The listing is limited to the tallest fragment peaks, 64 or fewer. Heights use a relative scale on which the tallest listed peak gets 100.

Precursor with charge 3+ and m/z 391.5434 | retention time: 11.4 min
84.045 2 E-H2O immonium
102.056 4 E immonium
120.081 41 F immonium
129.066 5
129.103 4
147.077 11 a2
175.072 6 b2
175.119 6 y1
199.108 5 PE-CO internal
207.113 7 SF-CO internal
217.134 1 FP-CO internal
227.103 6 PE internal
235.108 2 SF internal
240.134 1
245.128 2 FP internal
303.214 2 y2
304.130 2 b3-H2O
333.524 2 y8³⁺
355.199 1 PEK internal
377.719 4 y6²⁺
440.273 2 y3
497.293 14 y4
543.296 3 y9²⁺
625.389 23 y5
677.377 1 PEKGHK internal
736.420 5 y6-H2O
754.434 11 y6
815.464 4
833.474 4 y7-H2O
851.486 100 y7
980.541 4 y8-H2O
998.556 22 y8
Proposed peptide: SSFPEKGHKR
ID confidence: firm
Modified residues: none | Error: -1.2 ppm | Species: Homo sapiens

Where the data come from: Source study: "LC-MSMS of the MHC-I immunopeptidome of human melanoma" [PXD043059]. This sample is of Homo sapiens origin. Enzyme: none (no digestion step). The peptides were measured on orbitrap.